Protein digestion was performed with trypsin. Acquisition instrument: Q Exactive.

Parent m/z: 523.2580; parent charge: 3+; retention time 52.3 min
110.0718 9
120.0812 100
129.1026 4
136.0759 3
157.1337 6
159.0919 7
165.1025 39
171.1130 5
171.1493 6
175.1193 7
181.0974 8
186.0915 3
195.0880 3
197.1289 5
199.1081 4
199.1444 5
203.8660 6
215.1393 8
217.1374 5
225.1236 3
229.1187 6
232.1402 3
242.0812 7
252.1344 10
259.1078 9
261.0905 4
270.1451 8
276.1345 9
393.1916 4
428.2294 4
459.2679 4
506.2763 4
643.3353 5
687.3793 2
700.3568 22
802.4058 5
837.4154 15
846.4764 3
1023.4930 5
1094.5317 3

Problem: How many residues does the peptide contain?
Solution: Residues: 13.

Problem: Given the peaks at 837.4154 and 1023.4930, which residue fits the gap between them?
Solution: They sit 186.0776 apart, and that matches tryptophan (W) (residue mass 186.0793).

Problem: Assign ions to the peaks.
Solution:
110.0718  imm(H)
120.0812  imm(F)
159.0919  imm(W)
171.1130  int(PT-28)
175.1193  y1
181.0974  int(PT-18)
195.0880  int(HG)
199.1081  int(PT)
252.1344  int(PTA-18)
259.1078  b2-17
270.1451  int(PTA)
276.1345  b2
393.1916  y3
506.2763  y4
643.3353  y5
700.3568  y6
837.4154  y7
1023.4930  y8
1094.5317  y9

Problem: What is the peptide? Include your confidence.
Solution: FQPTAWHGHISMR
Conf.: secure

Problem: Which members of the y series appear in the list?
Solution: y1, y3, y4, y5, y6, y7, y8 and y9.

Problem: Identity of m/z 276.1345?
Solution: Ion: b2. m/z: 276.1345. Corresponds to the first 2 residues (FQ), charge 1+.

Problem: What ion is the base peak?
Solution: m/z 120.0812 is assigned as imm(F), that is, the immonium ion of phenylalanine.

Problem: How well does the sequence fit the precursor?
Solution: We calculate m/z 523.2577, so the error is +0.5 ppm.